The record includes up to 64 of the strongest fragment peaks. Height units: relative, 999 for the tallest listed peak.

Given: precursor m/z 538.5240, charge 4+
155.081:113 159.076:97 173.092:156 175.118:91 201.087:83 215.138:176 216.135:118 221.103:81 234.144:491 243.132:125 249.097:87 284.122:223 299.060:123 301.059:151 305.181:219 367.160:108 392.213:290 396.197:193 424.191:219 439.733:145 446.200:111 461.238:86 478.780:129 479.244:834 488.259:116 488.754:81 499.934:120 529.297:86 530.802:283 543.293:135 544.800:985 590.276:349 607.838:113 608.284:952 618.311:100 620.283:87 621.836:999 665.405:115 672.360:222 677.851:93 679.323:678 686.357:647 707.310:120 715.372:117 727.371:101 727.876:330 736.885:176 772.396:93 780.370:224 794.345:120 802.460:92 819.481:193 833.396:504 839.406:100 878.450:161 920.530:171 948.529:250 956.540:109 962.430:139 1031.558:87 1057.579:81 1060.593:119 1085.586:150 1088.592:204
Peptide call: SAQHGQLRPLPGETAESSASK (confidence 99%)
Explained intensity: 68%
Protein: TLN (MEDL_3174, A0A8S3Q0V7)
Residues: 964-984
Protein's organism: Mytilus edulis
Order not fixed by the main ion series: S1-A2, Q3-H4, G5-L7, P11-G12, S20-K21
Marked peaks: 234.144 y2, 305.181 y3, 392.213 y4, 479.244 y5, 608.284 y6, 679.323 y7, 780.370 y8, 715.372 y14++, 159.076 b2, 424.191 b4, 878.450 b8, 439.733 b8++, 488.259 b9++, 1088.592 b10, 544.800 b10++, 621.836 b12++, 686.357 b13++, 736.885 b14++, 772.396 b15++, 216.135 y2-H2O, 461.238 y5-H2O, 590.276 y6-H2O, 446.200 y9-H2O++, 677.851 b13-NH3++, 727.876 b14-H2O++, 396.197 a4, 1060.593 a10, 155.081 internal PG, 173.092 internal TA, 201.087 internal AE, 284.122 internal PGE

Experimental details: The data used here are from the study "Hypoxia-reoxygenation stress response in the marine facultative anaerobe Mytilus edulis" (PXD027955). The biological source of the sample is Mytilus edulis. Experimental condition: material: digestive gland mitochondria; extract: phosphoprotein enrichment; treatment: normoxic control. Digest: trypsin. Instrument | Q Exactive.